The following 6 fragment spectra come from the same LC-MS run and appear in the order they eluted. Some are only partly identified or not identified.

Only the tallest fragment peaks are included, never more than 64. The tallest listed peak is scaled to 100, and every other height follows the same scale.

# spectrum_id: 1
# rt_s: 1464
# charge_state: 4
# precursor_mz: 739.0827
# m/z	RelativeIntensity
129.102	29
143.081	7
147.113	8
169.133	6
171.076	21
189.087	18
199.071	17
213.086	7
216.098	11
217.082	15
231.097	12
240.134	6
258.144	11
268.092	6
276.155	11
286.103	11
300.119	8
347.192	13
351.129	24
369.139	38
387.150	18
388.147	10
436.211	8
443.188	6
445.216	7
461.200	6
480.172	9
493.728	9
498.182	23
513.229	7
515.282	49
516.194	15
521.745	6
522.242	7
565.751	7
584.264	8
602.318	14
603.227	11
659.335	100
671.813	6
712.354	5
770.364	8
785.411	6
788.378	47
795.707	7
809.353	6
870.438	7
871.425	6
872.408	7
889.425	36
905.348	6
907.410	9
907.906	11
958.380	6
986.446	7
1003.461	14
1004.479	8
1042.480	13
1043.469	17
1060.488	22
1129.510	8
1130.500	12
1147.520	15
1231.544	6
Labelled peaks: 147.113 -> y1, 276.155 -> y2, 347.192 -> y3, 515.282 -> y5, 258.144 -> y5^2, 602.318 -> y6, 659.335 -> y7, 788.378 -> y8, 889.425 -> y9, 445.216 -> y9^2, 1003.461 -> y10, 1060.488 -> y11, 1147.520 -> y12, 217.082 -> b2, 129.102 -> y1-18, 770.364 -> y8-18, 436.211 -> y9-18^2, 986.446 -> y10-17, 493.728 -> y10-17^2, 1042.480 -> y11-18, 1043.469 -> y11-17, 521.745 -> y11-18^2, 1129.510 -> y12-18, 1130.500 -> y12-17, 565.751 -> y12-17^2, 1231.544 -> y13-17, 809.353 -> y17-18^2, 907.410 -> y19-18^2, 907.906 -> y19-17^2, 199.071 -> b2-18, 286.103 -> b3-18, 387.150 -> b4-18, 516.194 -> b5-18, 603.227 -> b6-18, 905.348 -> b9-18, 189.087 -> a2, 143.081 -> AA internal, 213.086 -> TE-18 internal, 216.098 -> SQ internal, 231.097 -> TE internal, 240.134 -> PAA internal, 388.147 -> SGQD internal, 584.264 -> PVSGQD internal
Match: ESSTESSQSAKPVSGQDTSGNTEGSPAAEK [fairly high]

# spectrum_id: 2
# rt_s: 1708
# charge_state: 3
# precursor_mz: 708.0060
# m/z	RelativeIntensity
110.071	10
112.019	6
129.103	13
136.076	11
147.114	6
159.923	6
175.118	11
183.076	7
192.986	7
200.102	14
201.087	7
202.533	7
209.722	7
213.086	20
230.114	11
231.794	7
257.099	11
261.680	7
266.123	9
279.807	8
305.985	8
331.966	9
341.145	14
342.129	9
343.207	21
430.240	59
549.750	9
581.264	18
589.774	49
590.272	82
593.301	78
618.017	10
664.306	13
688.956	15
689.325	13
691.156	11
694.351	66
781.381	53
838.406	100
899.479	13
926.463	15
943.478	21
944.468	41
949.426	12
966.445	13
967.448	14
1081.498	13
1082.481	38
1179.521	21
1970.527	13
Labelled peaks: 175.118 -> y1, 343.207 -> y3, 430.240 -> y4, 593.301 -> y5, 694.351 -> y6, 781.381 -> y7, 838.406 -> y8, 967.448 -> y9, 1082.481 -> y10, 1179.521 -> y11, 590.272 -> y11^2, 200.102 -> b2, 943.478 -> b10, 949.426 -> y9-18, 581.264 -> y11-18^2, 183.076 -> b2-17, 926.463 -> b10-17, 201.087 -> EA internal, 213.086 -> PD internal, 342.129 -> PDQ[+0.9840] internal, 136.076 -> imm Y
Match: AQLKSEAAGSPDQ[+0.9840]GSTYSPAR [fairly high]; AQ[+0.9840]LKSEAAGSPDQGSTYSPAR [very low]

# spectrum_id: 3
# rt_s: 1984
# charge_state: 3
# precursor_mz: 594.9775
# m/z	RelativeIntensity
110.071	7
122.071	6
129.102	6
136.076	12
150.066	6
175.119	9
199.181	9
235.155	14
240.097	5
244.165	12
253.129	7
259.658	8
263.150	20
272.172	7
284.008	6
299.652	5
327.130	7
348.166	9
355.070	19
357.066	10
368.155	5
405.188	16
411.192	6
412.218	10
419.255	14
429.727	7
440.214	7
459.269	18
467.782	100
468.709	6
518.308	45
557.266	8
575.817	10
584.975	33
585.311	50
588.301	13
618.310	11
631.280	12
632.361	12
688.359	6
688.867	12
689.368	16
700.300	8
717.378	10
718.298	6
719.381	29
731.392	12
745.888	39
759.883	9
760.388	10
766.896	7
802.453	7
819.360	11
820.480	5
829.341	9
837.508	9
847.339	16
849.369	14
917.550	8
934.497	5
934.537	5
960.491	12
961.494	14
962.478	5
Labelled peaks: 175.119 -> y1, 272.172 -> y2, 837.508 -> y7, 419.255 -> y7^2, 467.782 -> y8^2, 575.817 -> y10^2, 688.867 -> y12^2, 717.378 -> y13^2, 745.888 -> y14^2, 849.369 -> b8, 820.480 -> y7-17, 459.269 -> y8-17^2, 110.071 -> imm H, 689.368 -> y12^2 13C
Match: [+42.0106]-HIGGPESEPPQALRPR [high]

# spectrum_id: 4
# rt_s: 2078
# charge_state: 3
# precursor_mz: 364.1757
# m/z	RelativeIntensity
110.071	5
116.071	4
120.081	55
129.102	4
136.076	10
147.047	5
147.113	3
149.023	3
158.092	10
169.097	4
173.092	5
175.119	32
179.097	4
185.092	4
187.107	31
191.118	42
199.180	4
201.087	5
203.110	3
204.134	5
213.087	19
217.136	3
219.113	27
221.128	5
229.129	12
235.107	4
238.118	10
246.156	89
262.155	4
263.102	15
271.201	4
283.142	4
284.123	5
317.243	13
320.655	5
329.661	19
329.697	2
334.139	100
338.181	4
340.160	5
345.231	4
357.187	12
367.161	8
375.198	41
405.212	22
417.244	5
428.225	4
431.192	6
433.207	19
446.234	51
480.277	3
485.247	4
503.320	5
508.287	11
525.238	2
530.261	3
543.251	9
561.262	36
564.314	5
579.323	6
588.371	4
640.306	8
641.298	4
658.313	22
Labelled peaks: 175.119 -> y1, 246.156 -> y2, 375.198 -> y3, 446.234 -> y4, 561.262 -> y5, 658.313 -> y6, 329.661 -> y6^2, 219.113 -> b2, 334.139 -> b3, 433.207 -> b4, 530.261 -> b5, 158.092 -> y1-17, 229.129 -> y2-17, 357.187 -> y3-18, 179.097 -> y3-18^2, 428.225 -> y4-18, 543.251 -> y5-18, 640.306 -> y6-18, 320.655 -> y6-18^2, 191.118 -> a2, 405.212 -> a4, 173.092 -> AE-28 internal, 185.092 -> PD-28 internal, 201.087 -> AE internal, 213.087 -> PD internal, 235.107 -> FD-28 internal, 263.102 -> FD internal, 284.123 -> PDA internal, 120.081 -> imm F
Match: AFDVPDAEAR [high]

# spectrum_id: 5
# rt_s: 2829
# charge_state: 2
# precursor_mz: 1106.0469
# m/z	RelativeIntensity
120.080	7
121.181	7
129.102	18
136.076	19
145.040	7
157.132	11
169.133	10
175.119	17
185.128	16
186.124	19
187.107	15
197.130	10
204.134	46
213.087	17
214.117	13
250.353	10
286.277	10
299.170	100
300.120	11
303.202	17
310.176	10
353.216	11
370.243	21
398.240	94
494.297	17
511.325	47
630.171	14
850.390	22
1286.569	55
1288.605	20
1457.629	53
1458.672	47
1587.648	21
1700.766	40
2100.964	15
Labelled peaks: 204.134 -> y2, 303.202 -> y3, 1286.569 -> y11, 1457.629 -> y13, 850.390 -> y15^2, 185.128 -> b2, 299.170 -> b3, 398.240 -> b4, 511.325 -> b5, 129.102 -> y1-18, 186.124 -> y2-18, 187.107 -> y2-17, 494.297 -> b5-17, 157.132 -> a2, 370.243 -> a4, 213.087 -> PD internal, 214.117 -> NV internal
Match: AINVLLEGNPDTHSWEMVGK via the M+1 peak [fairly high]

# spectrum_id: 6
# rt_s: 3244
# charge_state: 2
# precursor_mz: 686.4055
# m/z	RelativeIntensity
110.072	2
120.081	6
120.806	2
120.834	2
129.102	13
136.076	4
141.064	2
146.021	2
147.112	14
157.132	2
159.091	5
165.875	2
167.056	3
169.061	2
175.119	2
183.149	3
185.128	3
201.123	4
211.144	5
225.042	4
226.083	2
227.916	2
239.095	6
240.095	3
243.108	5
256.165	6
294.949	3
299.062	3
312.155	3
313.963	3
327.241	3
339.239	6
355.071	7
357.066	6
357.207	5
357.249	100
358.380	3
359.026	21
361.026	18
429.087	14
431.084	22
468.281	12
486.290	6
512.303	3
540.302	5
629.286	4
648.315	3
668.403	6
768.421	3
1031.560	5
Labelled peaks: 147.112 -> y1, 357.249 -> y3, 486.290 -> y4, 129.102 -> y1-18, 339.239 -> y3-18, 468.281 -> y4-18, 668.403 -> y6-18, 159.091 -> imm W
Match: KKKWDLSEPLK [very low]; KKKWDLSELPK [very low]

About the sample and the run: Sample from Homo sapiens. Digested with trypsin. Ions fragmented via HCD.